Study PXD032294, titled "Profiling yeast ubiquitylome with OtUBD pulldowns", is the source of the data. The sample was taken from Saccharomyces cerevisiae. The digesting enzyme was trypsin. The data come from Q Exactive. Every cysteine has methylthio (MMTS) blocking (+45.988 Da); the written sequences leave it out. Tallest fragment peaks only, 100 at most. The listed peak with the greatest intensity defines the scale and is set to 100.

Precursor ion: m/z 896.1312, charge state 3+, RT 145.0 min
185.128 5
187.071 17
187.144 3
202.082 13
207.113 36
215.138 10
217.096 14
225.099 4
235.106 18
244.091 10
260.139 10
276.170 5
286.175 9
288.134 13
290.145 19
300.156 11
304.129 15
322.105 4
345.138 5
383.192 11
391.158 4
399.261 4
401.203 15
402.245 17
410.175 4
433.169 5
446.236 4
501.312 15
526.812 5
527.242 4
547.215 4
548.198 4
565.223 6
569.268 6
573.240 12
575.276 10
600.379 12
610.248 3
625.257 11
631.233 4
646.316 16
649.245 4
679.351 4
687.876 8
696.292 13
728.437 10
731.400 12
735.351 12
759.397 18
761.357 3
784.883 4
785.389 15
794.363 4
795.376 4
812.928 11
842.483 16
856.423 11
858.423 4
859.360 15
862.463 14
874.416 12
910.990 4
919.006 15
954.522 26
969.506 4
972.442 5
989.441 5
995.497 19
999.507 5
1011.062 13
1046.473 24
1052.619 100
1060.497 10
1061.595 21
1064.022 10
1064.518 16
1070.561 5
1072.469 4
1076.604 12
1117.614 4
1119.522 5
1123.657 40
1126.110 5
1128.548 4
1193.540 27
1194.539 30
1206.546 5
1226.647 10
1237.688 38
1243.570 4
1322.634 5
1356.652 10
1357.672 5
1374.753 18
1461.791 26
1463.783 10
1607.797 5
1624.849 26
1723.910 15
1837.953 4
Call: FSSNETLAIVYSHNAPLNQVVNLR
Probability correct: 0.90
Mods: none
Formula: C119H188N34O37
Explained intensity: 54%
Cleavages seen: 18 of 23
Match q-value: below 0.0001
Precursor neutral mass: 2685.372 Da
Order not shown by the fragments: F1-S2, S3-N4, P16-L17, N22-R24
Peak assignments:
1052.619: y(9)
1123.657: y(10)
1237.688: y(11)
207.113: a(2)
1624.849: y(14)
954.522: y(17) 2+
1461.791: y(13)
1061.595: y(19) 2+
1374.753: y(12)
235.106: b(2)
402.245: y(3)
842.483: y(7)
501.312: y(4)
304.129: b(3)-H2O
1723.910: y(15)
919.006: y(16) 2+
217.096: b(2)-H2O
862.463: y(15) 2+
202.082: internal-SN
1011.062: y(18) 2+
731.400: y(13) 2+
600.379: y(5)
812.928: y(14) 2+
244.091: internal-NE
728.437: y(6)
215.138: internal-TL
1226.647: y(22) 2+
286.175: internal-TLA
687.876: y(12) 2+
565.223: b(5)
345.138: internal-NET
185.128: internal-LA
1126.110: y(20) 2+
526.812: y(9) 2+
225.099: internal-SH
399.261: internal-TLAI
547.215: b(5)-H2O
410.175: internal-SHNA
649.245: b(6)-NH3
548.198: b(5)-NH3
187.144: internal-TL-CO